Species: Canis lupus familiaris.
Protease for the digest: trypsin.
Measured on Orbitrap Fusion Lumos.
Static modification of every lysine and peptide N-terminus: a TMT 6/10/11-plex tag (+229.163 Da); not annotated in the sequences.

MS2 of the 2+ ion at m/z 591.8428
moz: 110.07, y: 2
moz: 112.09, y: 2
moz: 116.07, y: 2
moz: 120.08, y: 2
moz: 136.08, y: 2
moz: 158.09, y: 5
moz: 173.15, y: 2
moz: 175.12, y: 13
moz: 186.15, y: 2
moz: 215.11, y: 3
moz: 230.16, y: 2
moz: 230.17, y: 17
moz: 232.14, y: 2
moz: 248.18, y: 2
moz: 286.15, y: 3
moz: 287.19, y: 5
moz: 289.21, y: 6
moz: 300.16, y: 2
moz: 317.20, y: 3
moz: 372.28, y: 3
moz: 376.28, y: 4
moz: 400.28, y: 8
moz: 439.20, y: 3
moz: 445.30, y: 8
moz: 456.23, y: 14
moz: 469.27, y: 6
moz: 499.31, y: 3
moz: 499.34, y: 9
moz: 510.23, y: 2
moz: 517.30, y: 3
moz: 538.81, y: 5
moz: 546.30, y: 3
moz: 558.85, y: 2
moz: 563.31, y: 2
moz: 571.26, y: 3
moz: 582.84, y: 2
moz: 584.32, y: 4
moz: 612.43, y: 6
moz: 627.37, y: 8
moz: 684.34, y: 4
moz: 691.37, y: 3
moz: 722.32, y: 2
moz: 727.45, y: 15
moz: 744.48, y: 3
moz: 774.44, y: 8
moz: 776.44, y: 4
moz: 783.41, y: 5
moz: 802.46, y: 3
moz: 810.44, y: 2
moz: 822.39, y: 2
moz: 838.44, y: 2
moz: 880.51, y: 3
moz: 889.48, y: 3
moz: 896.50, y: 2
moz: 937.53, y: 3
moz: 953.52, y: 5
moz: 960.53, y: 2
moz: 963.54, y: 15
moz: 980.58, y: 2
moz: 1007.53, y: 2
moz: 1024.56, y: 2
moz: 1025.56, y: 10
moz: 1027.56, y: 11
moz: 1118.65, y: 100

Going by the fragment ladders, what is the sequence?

Precursor record: m/z 591.8428 | charge 2+ | neutral mass 1181.671 Da.

y series, reading in from the C-terminus, initial value water plus a proton (19.018):
y1 175.12: +156.10 = R
y? 456.23: +281.11 = a gap, left open
y? 571.26: +115.03 = D
y? 684.34: +113.08 = L/I
y? 783.41: +99.07 = V
y? 896.50: +113.09 = L/I
From the last y ion up to MH+: 286.18 = G with the terminal +229.16

Take a proton (1.007) as the start and read the b series from the N-terminus:
b1 287.19: +286.18 = G with the terminal +229.16
b2 400.28: +113.09 = L/I
b3 499.34: +99.06 = V
b4 612.43: +113.09 = L/I
b5 727.45: +115.02 = D
b6 880.51: +153.06 = H(+15.99)
b7 937.53: +57.02 = G
Delta (MH+ - H2O - last b): 227.14 = a gap consistent with A + R, or L/I + N, or Q + V

The complement of y 175.12 lies 71.04 from b 937.53: A

The spectrum matches GLVLDH(ox)GAR, whose calculated mass is 1181.672 Da. Caveat: nothing in these steps tells L from I.

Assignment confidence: fairly high, 90%
Marked peaks:
175.12,y1
456.23,y4
571.26,y5
684.34,y6
783.41,y7
896.50,y8
287.19,b1
400.28,b2
499.34,b3
612.43,b4
727.45,b5
880.51,b6
937.53,b7
469.27,b7(2+)
158.09,y1-NH3
286.15,y3-NH3
439.20,y4-NH3
372.28,a2
582.84,precursor-H2O(2+)
110.07,Imm-H
112.09,Imm-R-NH3
230.17,whole tag